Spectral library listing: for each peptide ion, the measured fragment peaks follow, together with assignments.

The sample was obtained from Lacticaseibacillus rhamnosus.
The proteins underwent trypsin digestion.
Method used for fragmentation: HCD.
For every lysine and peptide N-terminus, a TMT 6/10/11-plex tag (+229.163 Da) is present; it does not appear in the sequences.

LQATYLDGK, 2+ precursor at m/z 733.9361
114.95; 25
145.42; 26
145.53; 52
175.16; 52
176.16; 69
188.16; 55
191.89; 25
191.92; 27
228.89; 43
229.17; 29
230.17; 722 [intact tag]
250.60; 24
250.63; 27
250.64; 25
250.68; 27
301.24; 27
315.26; 184 [a1+]
343.25; 374 [b1+]
376.28; 143 [y1+]
432.29; 35
433.30; 974 [y2+]
433.34; 34
443.32; 37 [a2+]
471.31; 355 [b2+]
487.29; 32
491.22; 30
491.26; 25
491.30; 49
501.29; 51
514.35; 81 [a3+]
542.35; 184 [b3+]
548.32; 203 [y3+]
599.37; 35
615.40; 28 [a4+]
643.40; 213 [b4+]
661.41; 154 [y4+]
711.93; 74
724.93; 117 [parent-H2O++]
725.42; 168 [parent-NH3++]
761.36; 30
767.51; 23
767.67; 57
778.47; 35 [a5+]
788.45; 42 [b5-H2O+]
806.46; 147 [b5+]
824.47; 161 [y5+]
839.43; 23
919.55; 128 [b6+]
925.52; 180 [y6+]
996.56; 209 [y7+]
1034.57; 498 [b7+]
1034.71; 30
1091.59; 33 [b8+]
1092.58; 57
1106.60; 32 [y8-H2O+]
1107.59; 65 [y8-NH3+]
1109.61; 39
1124.61; 212 [y8+]
1139.61; 26
1237.69; 114
1290.73; 25
1291.72; 87
1308.74; 357
1309.74; 999
P(correct): 99%

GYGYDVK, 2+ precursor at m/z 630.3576
110.07; 33
122.51; 51
122.82; 30
175.12; 49
175.16; 30
176.16; 44
186.12; 30
188.16; 47
191.91; 29
210.02; 26
228.89; 49
230.17; 498 [intact tag]
248.18; 69
250.66; 28
287.19; 121 [b1+]
323.23; 68
358.23; 26
376.28; 223 [y1+]
380.75; 28
422.26; 66 [a2+]
433.30; 39
447.31; 71
450.26; 84 [b2+]
475.34; 398 [y2+]
487.29; 31
491.27; 44
507.27; 50 [b3+]
585.36; 38
590.37; 78 [y3+]
614.34; 35
614.59; 37
621.35; 60 [parent-H2O++]
624.36; 39
625.02; 30
642.34; 37 [a4+]
645.45; 53
670.34; 35 [b4+]
672.39; 27
725.38; 26
753.44; 37 [y4+]
753.89; 70
761.45; 26
767.59; 61
767.69; 29
771.46; 39
785.37; 425 [b5+]
796.43; 26
810.45; 114 [y5+]
845.95; 36
846.45; 44
857.47; 34
865.98; 73
866.48; 147
884.43; 84 [b6+]
902.44; 45
973.52; 65 [y6+]
1030.54; 101
1083.56; 29
1084.57; 61
1085.55; 47
1101.58; 433
1102.42; 31
1102.58; 999
1304.74; 25
P(correct): 99%

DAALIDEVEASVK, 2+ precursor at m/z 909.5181
122.82; 46
122.82; 62
122.83; 50
151.63; 57
175.16; 49
176.16; 88
188.16; 47
191.91; 70
191.93; 53
228.89; 154
230.17; 684 [intact tag]
248.18; 62
250.66; 114
273.21; 69
345.20; 557 [b1+]
376.28; 944 [y1+]
388.24; 220 [a2+]
416.23; 535 [b2+]
459.28; 87 [a3+]
475.34; 363 [y2+]
487.16; 57
487.20; 105
487.27; 961 [b3+]
491.30; 114
562.38; 490 [y3+]
572.36; 148 [a4+]
600.36; 999 [b4+]
633.41; 583 [y4+]
633.47; 57
685.44; 108 [a5+]
713.44; 597 [b5+]
761.22; 64
762.46; 351 [y5+]
767.63; 196
783.53; 47
828.47; 737 [b6+]
828.56; 64
861.53; 235 [y6+]
900.52; 253 [parent-H2O++]
901.01; 327 [parent-H2O++ 13C]
957.51; 453 [b7+]
972.55; 77 [y7-H2O+]
990.57; 468 [y7+]
1056.58; 254 [b8+]
1105.59; 581 [y8+]
1185.62; 255 [b9+]
1218.68; 386 [y9+]
1256.66; 148 [b10+]
1257.67; 203 [b10+ 13C]
1316.72; 51
1325.48; 72
1325.67; 97 [b11-H2O+]
1331.77; 191 [y10+]
1343.69; 162 [b11+]
1353.33; 71
1402.80; 156 [y11+]
1403.81; 162 [y11+ 13C]
1424.76; 156 [b12-H2O+]
1443.77; 51
1473.84; 162 [y12+]
1588.86; 94
1642.88; 86
1659.91; 196
1660.90; 780
P(correct): 99%

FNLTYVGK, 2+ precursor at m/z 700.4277
122.83; 159
122.83; 80
122.84; 86
150.41; 73
150.42; 90
150.45; 75
151.64; 106
151.64; 89
188.16; 101
190.37; 75
190.39; 62
190.40; 84
191.92; 196
228.88; 108
230.17; 620 [intact tag]
250.66; 120
250.68; 65
278.16; 122
331.42; 64
341.20; 63
349.24; 114 [a1+]
376.28; 132 [y1+]
377.24; 219 [b1+]
384.15; 116
414.16; 64
430.28; 88
433.30; 282 [y2+]
442.95; 62
487.35; 122
487.39; 82
487.44; 68
491.12; 78
491.28; 193 [b2+]
491.31; 194
491.40; 80
532.37; 234 [y3+]
533.31; 64
576.38; 72 [a3+]
598.41; 89
604.36; 254 [b3+]
626.41; 127
634.64; 68
667.90; 77
691.91; 206 [parent-NH3++]
692.40; 78
695.43; 264 [y4+]
705.41; 183 [b4+]
761.52; 171
761.61; 82
767.63; 157
767.73; 202
796.48; 235 [y5+]
868.48; 176 [b5+]
909.56; 117 [y6+]
967.55; 148 [b6+]
1023.60; 172 [y7+]
1042.59; 68
1180.80; 70
1224.68; 72
1225.69; 126
1241.71; 505
1242.71; 999
1325.71; 141
1353.85; 101
P(correct): 90%

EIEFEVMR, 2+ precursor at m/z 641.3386
112.09; 71 [Imm-R-NH3]
116.07; 30
120.08; 76 [Imm-F]
122.84; 31
124.95; 50
151.65; 31
158.09; 70 [y1-NH3+]
174.07; 67
175.11; 23
175.12; 615 [y1+]
175.16; 34
188.16; 54
191.93; 30
191.94; 41
203.12; 33
213.09; 38
228.89; 39
230.17; 273 [intact tag]
248.18; 63
250.70; 49
277.12; 50 [internal EF]
289.13; 190 [y2-NH3+]
297.68; 30
306.16; 29 [y2+]
331.22; 110 [a1+]
359.21; 221 [b1+]
367.23; 78
376.28; 27
388.20; 39 [y3-NH3+]
405.23; 223 [y3+]
444.30; 46 [a2+]
472.30; 117 [b2+]
480.31; 30
487.31; 28
487.35; 25
491.34; 34
491.39; 23
534.27; 26 [y4+]
559.33; 37
573.35; 34 [a3+]
594.36; 32
601.34; 274 [b3+]
632.34; 62 [parent-H2O++]
681.34; 163 [y5+]
720.41; 27 [a4+]
736.93; 25
748.41; 231 [b4+]
761.46; 25
767.76; 78
772.96; 30
810.38; 103 [y6+]
830.47; 27
849.45; 77 [a5+]
877.45; 712 [b5+]
879.00; 49
923.47; 192 [y7+]
948.52; 61 [a6+]
976.52; 295 [b6+]
1052.51; 120
1106.52; 62
1107.54; 113
1123.54; 454
1124.54; 999
1325.45; 25
P(correct): 99%

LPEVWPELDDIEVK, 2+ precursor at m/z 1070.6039
119.01; 81
122.84; 80
122.84; 76
122.85; 74
151.65; 115
175.12; 66
176.16; 104
190.31; 125
190.33; 64
191.94; 220
223.33; 65
227.10; 170 [internal PE]
228.88; 128
228.90; 248
230.17; 873 [intact tag]
248.57; 83
250.69; 213
315.26; 446 [a1+]
326.17; 178 [internal PEV]
330.24; 69
343.25; 999 [b1+]
358.23; 120
376.28; 324 [y1+]
468.26; 66
475.34; 255 [y2+]
477.15; 77
487.18; 195
491.33; 105
491.38; 162
569.35; 413 [b3+]
570.24; 86 [internal PELDD]
578.31; 74
604.39; 205 [y3+]
627.20; 65
640.42; 112 [a4+]
652.44; 68
665.35; 77
668.42; 430 [b4+]
717.47; 303 [y4+]
761.22; 199
767.79; 193
826.51; 135 [a5+]
832.50; 224 [y5+]
854.50; 492 [b5+]
892.47; 94
899.98; 77
999.53; 135
1060.61; 88 [y7+]
1062.08; 95 [parent-NH3++]
1161.04; 66
1161.91; 72
1286.71; 709 [y9+]
1308.71; 78 [b9+]
1325.40; 110
1325.60; 70
1353.23; 84
1423.73; 138 [b10+]
1472.79; 251 [y10+]
1571.87; 68 [y11+]
1665.84; 97 [b12+]
1797.96; 516 [y13+]
1982.02; 235
1983.04; 312
2032.17; 74
P(correct): 99%